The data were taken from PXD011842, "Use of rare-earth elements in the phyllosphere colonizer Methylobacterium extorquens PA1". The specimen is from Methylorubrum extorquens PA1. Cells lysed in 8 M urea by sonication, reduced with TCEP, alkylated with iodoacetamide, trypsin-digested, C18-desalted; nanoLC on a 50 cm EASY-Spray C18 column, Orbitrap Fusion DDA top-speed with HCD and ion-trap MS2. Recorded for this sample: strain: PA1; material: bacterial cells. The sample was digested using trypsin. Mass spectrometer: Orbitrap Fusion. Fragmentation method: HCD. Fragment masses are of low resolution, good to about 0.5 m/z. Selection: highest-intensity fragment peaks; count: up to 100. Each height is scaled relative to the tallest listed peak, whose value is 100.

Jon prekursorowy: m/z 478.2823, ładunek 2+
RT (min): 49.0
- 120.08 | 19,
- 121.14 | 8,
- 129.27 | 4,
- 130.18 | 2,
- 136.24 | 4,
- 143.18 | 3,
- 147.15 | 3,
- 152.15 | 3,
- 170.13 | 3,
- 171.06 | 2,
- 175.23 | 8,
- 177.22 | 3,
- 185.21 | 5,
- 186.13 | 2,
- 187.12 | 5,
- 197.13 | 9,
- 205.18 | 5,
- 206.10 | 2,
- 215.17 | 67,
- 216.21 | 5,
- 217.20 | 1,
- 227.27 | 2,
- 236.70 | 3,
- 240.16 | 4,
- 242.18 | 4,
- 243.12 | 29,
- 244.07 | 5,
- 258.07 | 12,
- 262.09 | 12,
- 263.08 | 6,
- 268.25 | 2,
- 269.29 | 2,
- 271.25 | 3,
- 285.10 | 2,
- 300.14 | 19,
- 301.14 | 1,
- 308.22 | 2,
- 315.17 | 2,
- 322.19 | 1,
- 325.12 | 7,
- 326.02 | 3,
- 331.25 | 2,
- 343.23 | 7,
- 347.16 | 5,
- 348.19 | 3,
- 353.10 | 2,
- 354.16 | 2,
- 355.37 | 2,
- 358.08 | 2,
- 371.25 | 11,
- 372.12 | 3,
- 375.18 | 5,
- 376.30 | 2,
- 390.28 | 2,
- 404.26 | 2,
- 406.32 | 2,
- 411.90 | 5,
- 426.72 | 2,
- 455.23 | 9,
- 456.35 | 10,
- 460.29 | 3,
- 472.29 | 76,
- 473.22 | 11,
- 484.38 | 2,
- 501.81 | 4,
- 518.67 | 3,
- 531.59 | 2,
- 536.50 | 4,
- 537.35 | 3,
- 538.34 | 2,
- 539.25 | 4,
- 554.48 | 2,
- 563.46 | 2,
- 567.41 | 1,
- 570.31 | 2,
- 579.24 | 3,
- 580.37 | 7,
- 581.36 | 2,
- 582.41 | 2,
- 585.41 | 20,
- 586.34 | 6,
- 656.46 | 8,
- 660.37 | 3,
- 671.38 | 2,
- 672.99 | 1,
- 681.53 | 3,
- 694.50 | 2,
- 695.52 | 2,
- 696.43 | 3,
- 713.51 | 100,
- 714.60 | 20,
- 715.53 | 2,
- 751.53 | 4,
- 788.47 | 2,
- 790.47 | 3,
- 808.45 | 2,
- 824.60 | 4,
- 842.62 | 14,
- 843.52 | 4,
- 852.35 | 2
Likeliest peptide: LEGALPSLR
Estimated confidence: about even, 50%
Alternative assignments: IEGALPSLR (about even, 50%)
The sequence fits with Ile and with Leu.
Precursor neutral mass: 954.550 Da
Peak labels under the best match: 713.51: y7; 472.29: y4; 215.17: a2; 243.12: b2; 585.41: y5; 714.60: y7 13C; 300.14: b3; 842.62: y8; 371.25: b4; 473.22: y4 13C; 456.35: a5; 455.23: y4-NH3; 175.23: y1; 656.46: y6; 586.34: y5 13C; 824.60: y8-H2O; 843.52: y8 13C; 696.43: y7-NH3; 372.12: b4 13C; 271.25: y2-NH3; 563.46: b6-H2O